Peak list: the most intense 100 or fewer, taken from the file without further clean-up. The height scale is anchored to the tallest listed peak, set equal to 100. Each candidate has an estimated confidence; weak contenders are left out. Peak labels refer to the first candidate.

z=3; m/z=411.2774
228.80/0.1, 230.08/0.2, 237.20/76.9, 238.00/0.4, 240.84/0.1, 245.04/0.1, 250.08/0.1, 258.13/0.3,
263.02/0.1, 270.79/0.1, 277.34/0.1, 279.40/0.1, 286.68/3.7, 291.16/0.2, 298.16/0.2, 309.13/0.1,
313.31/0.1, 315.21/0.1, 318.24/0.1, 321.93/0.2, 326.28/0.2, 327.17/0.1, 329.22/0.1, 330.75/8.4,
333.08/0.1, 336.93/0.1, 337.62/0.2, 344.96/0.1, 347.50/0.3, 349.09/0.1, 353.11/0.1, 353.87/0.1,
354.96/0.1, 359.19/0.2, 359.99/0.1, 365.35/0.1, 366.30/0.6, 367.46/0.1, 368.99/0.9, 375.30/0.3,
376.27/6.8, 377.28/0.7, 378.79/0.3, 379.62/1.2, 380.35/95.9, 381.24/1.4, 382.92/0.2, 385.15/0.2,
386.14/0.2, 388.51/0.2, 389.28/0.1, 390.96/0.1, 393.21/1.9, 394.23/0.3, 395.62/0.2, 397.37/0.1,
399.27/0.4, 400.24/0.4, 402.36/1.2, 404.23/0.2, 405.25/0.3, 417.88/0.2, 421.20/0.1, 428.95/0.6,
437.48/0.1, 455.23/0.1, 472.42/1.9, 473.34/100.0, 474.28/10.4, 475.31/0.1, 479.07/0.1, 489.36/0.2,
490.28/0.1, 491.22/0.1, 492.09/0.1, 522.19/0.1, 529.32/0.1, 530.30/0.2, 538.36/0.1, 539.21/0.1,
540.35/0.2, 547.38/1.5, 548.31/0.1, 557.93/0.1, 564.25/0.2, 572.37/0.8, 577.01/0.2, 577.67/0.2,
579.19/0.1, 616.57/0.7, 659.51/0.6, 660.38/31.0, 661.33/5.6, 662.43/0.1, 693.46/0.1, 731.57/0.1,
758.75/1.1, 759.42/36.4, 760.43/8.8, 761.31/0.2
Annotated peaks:
ion	m/z
y2++	237.20
y3++	286.68
b4++	330.75
y1+	376.27
y1+ iso1	377.28
b5++	380.35
y2+	473.34
y2+ iso1	474.28
b4+	660.38
b4+ iso1	661.33
b5+	759.42
b5+ iso1	760.43
Peptide matches:
1. (+229.16)-AVFLVPK(+229.16): 0.98
Molecular formula: C55[13C]8H104N10[15N]2O12 | Precursor error: -0.2 ppm | Share of listed intensity explained: 94% | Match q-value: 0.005

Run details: The sample comes from Homo sapiens. The study develops small-molecule molecular glues that reprogram the CRL4-CRBN E3 ligase to degrade the Treg transcription factor Helios. Global proteomics in Jurkat cells treated with DMSO (triplicate) or 1 µM of compound ALV1 or ALV2 for 4 hours assesses degradation selectivity, with all conditions multiplexed in one TMT 11-plex pool analysed as 24 fractions. Sample conditions: run type: fraction series; strain: Jurkat; material: cells; health: T-cell acute lymphoblastic leukemia cell line; time: 4 hours; tmt channels: vehicle (DMSO) x3, ALV1 1 µM, ALV2 1 µM; fraction: 6. Cleaved with trypsin. Acquisition details: instrument Orbitrap Fusion Lumos, fragmentation CID. MS2 resolution: low (0.5 m/z tolerance).